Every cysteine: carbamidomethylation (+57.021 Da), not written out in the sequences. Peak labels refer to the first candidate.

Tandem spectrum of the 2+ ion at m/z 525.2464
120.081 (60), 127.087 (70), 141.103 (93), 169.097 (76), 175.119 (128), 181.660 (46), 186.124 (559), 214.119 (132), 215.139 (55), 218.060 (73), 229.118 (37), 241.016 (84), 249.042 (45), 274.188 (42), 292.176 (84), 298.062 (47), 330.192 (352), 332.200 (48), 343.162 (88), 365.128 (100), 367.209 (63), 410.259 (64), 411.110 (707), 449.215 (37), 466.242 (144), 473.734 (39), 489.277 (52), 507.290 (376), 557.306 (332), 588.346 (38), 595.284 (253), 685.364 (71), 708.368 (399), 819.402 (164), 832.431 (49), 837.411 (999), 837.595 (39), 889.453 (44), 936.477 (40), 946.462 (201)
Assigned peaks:
immonium F 120.081
y1 175.119
b2 218.060
y2 274.188
b3 365.128
y5 557.306
y6 685.364
y7 832.431
y8 889.453
Candidate: CGFQPGEVR
How sure: fairly high
Chemical formula: C44H68N14O14S; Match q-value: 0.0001; Protein: Conserved membrane protein (Rv1132, O06583); Position in protein: 515-523
Looks chimeric with: NVEIEYQR (2+, m/z 525.77): b2 214.119, b3 343.162, y3 466.242, y4 595.284, y5 708.368, y6 837.411, y7 936.477

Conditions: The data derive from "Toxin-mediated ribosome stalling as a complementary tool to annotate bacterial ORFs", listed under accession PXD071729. The biological material was derived from Mycobacterium tuberculosis H37Rv. Protease used: trypsin. Run on Orbitrap Eclipse.